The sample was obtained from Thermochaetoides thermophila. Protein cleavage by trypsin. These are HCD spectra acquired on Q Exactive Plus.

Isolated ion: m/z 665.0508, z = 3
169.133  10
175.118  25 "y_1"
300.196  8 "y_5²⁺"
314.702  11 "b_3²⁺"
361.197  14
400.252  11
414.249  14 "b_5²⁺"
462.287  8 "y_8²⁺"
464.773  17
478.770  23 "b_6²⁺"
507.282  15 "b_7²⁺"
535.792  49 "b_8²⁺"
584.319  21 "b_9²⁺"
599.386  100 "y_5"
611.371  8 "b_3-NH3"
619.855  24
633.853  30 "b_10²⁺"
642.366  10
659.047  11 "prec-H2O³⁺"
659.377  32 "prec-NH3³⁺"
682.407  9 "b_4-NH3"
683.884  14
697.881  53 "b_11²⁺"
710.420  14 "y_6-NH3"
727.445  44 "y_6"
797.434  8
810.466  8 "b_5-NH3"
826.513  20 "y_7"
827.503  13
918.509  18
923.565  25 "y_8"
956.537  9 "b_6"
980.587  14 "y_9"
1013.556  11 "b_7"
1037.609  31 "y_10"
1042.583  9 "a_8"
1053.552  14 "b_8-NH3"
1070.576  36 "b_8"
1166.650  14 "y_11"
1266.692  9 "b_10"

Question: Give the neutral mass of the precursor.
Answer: From (m/z − 1.00728) × 3 we get 1992.131 Da.

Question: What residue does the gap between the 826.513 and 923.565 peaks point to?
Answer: The gap is 97.052, which matches proline (P), residue mass 97.053.

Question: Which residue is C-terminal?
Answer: Arginine [R].

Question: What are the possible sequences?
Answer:
- [TMT6plex]-RLEAQEGGPVQPTLIR [very high, 99%]

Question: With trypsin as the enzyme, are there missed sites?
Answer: Missed cleavages: 1; C-terminal to R1.